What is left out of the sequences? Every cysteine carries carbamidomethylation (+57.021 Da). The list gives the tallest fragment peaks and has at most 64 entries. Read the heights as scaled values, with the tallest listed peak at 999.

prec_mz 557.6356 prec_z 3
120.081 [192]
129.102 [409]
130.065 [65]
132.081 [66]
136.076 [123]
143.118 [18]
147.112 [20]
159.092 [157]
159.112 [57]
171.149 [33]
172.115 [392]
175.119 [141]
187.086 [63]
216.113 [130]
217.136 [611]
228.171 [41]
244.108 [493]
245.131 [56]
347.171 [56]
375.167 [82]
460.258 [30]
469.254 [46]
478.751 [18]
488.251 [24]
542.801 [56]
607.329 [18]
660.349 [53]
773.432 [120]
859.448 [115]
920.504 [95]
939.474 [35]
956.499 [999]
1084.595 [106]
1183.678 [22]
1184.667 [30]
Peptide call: MIGWVKPGGYIFFR (99%)
Formula: C83H119N19O16S; Calculated mass: 1669.8803 Da; Mass error: +2.8 ppm; Bonds covered: 6 of 13
Explained peaks: 120.08 = F immonium; 136.08 = Y immonium; 159.09 = W immonium; 175.12 = y1; 216.11 = int(GW-CO); 217.14 = a2; 228.17 = int(VK); 244.11 = int(GW); 245.13 = b2; 375.17 = int(PGGY); 469.25 = y3; 478.75 = y8^2; 488.25 = int(PGGYI); 542.80 = y9^2; 859.45 = y7; 939.47 = y8-NH3; 956.50 = y8; 1084.60 = y9

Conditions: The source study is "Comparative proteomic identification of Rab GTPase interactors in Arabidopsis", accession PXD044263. Material from Arabidopsis thaliana was analysed. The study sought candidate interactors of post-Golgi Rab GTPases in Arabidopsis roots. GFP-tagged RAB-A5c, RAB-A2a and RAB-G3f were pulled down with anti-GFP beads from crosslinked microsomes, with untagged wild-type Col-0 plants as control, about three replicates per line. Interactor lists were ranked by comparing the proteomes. Protease: trypsin. The peptides were measured on Q Exactive.